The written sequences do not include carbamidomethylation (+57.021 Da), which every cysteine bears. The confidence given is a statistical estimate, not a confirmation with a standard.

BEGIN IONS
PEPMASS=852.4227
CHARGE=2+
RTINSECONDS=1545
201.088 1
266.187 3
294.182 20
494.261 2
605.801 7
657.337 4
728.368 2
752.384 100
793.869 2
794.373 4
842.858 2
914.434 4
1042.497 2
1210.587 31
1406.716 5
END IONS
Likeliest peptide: AEPPVPAQGEAPGEQAR (0.90)
Chemical formula: C72H114N22O26; Error: +2.0 ppm; Share of listed intensity explained: 95%; Bonds covered: 7 of 16; Protein match: Eukaryotic translation initiation factor 3 subunit B (EIF3B, P55884); Species: Homo sapiens; Precursor neutral mass: 1702.831 Da; Order taken from the database: A1-E2, P4-V5, P6-A7, G9-E10, P12-R17
Interpreted peaks: 657.337 y6 | 728.368 y7 +A | 914.434 y9 +GE | 1042.497 y10 +Q | 1210.587 y12 +PA | 605.801 y12(2+) | 1406.716 y14 +PV | 752.384 y15(2+) +P | 201.088 b2 +AE | 494.261 b5 +PPV | 294.182 internal PPV

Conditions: Origin (species): Homo sapiens. The peptide ions were fragmented by HCD.